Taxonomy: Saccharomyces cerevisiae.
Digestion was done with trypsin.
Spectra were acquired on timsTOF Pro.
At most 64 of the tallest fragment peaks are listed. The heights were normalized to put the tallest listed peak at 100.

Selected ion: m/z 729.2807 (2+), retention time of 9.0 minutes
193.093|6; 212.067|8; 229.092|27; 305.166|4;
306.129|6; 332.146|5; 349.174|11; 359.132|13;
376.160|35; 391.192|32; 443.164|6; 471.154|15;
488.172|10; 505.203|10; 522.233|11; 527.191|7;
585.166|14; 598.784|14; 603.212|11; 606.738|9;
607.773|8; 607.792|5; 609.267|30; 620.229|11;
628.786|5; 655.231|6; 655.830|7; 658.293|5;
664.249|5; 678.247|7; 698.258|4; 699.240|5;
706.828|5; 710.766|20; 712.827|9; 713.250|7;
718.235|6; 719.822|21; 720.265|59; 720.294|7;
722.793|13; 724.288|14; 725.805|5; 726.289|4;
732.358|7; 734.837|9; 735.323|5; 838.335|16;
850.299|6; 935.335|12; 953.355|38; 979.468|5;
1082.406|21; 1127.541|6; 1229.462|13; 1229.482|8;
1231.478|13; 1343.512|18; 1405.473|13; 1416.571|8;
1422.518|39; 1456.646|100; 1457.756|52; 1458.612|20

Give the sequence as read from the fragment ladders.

The precursor at m/z 729.2807 with charge 2+ has a neutral mass of 1456.547 Da.

The y-ion series, read from the C-terminus, with a start of 19.018 (water plus a proton):
y ion 391.192: +372.174 = maybe W + W
y ion 522.233: +131.041 = M
y ion 609.267: +87.034 = S
y ion 724.288: +115.021 = D
y ion 838.335: +114.047 = N
y ion 953.355: +115.020 = D
y ion 1082.406: +129.051 = E
y ion 1343.512: +261.106 = a gap that could be F + N
Going from the last y ion to the whole peptide (MH+): 114.04 = N

The b-ion series, read from the N-terminus, with a start of 1.007 (one proton):
b2 229.092: +228.085 = a gap that could be M + P, or N + N
b3 376.160: +147.068 = F
b4 505.203: +129.043 = E
b5 620.229: +115.026 = D

Joining the ladders at b 229.092 and y 1343.512: 114.04 = N

So far the sequence reads NNFEDNDSM<gap 372.174>, with masses in place of the unread parts.

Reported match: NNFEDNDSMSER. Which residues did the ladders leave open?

372.174: SER, 372.176 by calculation
The peptide's calculated mass is 1456.552 Da.

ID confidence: 0.99
Annotated peaks: y3 (391.192), y4 (522.233), y5 (609.267), y6 (724.288), y7 (838.335), y8 (953.355), y9 (1082.406), y11 (1343.512), b2 (229.092), b3 (376.160), b4 (505.203), b5 (620.229), b2-NH3 (212.067), b3-NH3 (359.132), b4-NH3 (488.172)